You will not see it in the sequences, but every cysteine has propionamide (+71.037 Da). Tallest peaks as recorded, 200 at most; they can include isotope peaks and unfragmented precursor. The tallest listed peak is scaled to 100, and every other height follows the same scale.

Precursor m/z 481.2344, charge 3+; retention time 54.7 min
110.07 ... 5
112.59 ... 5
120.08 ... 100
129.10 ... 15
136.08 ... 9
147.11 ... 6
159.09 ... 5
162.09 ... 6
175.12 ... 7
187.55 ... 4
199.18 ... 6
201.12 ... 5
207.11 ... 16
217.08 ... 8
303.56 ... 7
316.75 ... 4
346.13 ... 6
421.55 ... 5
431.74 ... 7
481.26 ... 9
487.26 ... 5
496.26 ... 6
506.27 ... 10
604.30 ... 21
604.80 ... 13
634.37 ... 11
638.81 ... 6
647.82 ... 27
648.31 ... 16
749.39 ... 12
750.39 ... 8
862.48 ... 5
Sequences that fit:
1. FSSEELDKLW[Dioxidation]R, probability 0.85
Modifications: dioxidation on W10 | Molecular formula: C64H96N16O22 | Calculated monoisotopic mass: 1440.6885 Da | Bonds covered: 8 of 10 | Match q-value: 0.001 | From protein: LDL receptor related protein associated protein 1 (LRPAP1, A0A3Q1MD85) | Protein positions: 174-184 | Species: Bos taurus | Neutral mass: 1440.681 Da | Residues the ladder does not order: S3-E4, L9-W10
Fragment matches: imm(F) 120.08, y10^2 647.82, y9^2 604.30, a2 207.11, y10^2 13C 648.31, y9^2 13C 604.80, y5 749.39, y4 634.37, y3 506.27, y5 13C 750.39, internal SE 217.08, y1 175.12, y6^2 431.74, internal SEE 346.13, y7^2 496.26, y10-18^2 638.81, y7-18^2 487.26, imm(W) 159.09, y6 862.48

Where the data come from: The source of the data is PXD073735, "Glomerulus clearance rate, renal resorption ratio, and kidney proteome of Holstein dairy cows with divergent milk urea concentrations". The sample derives from Bos taurus. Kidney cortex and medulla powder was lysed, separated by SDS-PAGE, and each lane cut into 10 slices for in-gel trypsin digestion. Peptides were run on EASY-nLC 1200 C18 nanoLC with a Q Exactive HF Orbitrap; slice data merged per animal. Sample details: strain: German Holstein; material: kidney cortex and medulla; medium: total mixed ration, 15% crude protein. The peptides come from proteins digested with trypsin. Acquired on Q Exactive HF.